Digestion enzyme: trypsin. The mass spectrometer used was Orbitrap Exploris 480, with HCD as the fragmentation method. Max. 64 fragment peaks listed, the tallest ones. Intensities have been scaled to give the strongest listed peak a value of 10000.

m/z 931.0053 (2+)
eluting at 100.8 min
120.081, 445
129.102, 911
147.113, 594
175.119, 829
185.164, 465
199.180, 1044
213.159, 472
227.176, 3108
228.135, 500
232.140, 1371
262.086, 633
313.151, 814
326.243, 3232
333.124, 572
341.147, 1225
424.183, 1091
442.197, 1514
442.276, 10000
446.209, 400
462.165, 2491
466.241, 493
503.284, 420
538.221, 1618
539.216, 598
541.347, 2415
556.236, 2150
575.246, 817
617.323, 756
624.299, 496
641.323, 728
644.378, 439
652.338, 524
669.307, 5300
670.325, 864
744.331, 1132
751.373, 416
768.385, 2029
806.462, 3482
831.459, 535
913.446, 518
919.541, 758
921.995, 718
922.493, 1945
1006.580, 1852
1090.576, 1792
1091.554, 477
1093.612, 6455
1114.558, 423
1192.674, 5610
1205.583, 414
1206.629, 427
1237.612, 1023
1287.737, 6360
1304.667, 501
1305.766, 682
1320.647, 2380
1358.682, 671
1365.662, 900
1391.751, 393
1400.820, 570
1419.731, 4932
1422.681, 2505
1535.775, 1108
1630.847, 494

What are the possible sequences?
{"(-17.03)-QTGATNIVSSLHQVPIGR": "99%"}

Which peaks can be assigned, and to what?
y1 (175.119); internal-IV-CO (185.164); internal-IV (213.159); internal-NI (228.135); y2 (232.140); a4 (313.151); b4 (341.147); b5-H2O (424.183); b5 (442.197); y4 (442.276); internal-SLHQ (466.241); b6-H2O (538.221); b6-NH3 (539.216); y5 (541.347); b6 (556.236); y12-H2O^2 (644.378); b8-NH3 (751.373); b8 (768.385); y7 (806.462); y8 (919.541); prec-H2O^2 (921.995); prec-NH3^2 (922.493); y9 (1006.580); y10 (1093.612); y11 (1192.674); y12-H2O (1287.737); y12 (1305.766); b13 (1320.647); b14 (1419.731)
Probable co-eluting peptide: C(+57.02)TAEIPLTDAMIASLKK (2+), giving y1 (147.113); b2 (262.086); b3 (333.124); b4 (462.165); b5 (575.246); y13 (1400.820)